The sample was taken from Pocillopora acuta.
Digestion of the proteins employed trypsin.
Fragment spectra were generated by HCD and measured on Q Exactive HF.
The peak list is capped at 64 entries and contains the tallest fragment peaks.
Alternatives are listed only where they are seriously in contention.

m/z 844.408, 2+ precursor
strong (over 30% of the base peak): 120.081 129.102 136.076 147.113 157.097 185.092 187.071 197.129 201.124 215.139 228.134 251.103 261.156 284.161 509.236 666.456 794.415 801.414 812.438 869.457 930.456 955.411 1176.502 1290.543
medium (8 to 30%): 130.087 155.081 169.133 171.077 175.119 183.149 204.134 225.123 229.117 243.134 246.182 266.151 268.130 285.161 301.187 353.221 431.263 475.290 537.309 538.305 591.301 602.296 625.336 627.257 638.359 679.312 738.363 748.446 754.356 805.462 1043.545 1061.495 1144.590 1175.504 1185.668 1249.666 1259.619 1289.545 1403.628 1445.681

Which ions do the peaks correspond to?
129.102	y1-H2O
215.139	a2
136.076	imm Y
930.456	y7
147.113	y1
801.414	y6
225.123	b2-H2O
1043.545	y8
1259.619	y10
475.290	y4
130.087	y1-NH3
638.359	y5
1445.681	y12
627.257	b6-H2O
243.134	b2
1144.590	y9
246.182	y2

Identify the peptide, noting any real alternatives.
ELGEDTIEYYTQVK [99%]
Probably co-isolated: SPVLNGYGC(+57.02)FC(+57.02)GLGGK (2+, m/z 843.39): b2 185.092, y2 204.134, y3 261.156, b3 284.161, y5 431.263, y7 738.363, y9 955.411, y11 1175.504, y12 1289.545